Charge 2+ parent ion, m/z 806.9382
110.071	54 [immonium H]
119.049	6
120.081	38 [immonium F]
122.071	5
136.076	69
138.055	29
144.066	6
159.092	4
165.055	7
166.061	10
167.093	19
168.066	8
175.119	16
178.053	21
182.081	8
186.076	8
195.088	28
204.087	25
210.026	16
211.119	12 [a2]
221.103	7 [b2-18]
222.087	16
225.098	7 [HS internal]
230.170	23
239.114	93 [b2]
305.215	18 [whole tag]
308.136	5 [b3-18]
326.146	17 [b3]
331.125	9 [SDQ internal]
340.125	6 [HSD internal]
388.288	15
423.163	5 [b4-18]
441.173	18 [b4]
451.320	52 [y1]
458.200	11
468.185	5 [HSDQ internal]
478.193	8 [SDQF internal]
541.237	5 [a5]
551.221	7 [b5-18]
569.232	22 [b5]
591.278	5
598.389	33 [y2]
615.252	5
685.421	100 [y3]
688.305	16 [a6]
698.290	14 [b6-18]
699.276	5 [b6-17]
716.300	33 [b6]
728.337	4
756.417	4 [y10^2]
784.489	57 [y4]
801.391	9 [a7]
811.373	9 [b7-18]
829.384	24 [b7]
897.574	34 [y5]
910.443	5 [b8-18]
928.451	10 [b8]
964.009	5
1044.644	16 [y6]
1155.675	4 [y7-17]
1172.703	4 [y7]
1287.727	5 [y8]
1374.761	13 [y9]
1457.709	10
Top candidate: THSDQFLVSFK[+304.2071] (high)
Mods: a TMTpro tag on K11 | Calculated mass: 1611.8581 Da | Explained intensity: 68% | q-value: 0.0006 | Observed mass: 1611.862 Da | Order taken from the database: none

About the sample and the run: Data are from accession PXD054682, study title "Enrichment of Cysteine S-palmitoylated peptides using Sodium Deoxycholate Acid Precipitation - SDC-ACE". Species in the dataset: Acyrthosiphon pisum and Mus musculus. Experimental condition: material: tissue membrane protein fraction (pooled TMT mix of six tissues); tmt channels: kidney, heart, brain, liver, brown adipose tissue, white adipose tissue (2 replicates each), tissue mixture; extract: SDC-ACE enriched de-palmitoylated peptides; method: TMTpro labelling, high pH RP fractionation, Orbitrap Exploris 480, HCD; fraction: high pH fraction 04. Proteins were proteolysed with trypsin. The data were collected using HCD fragmentation.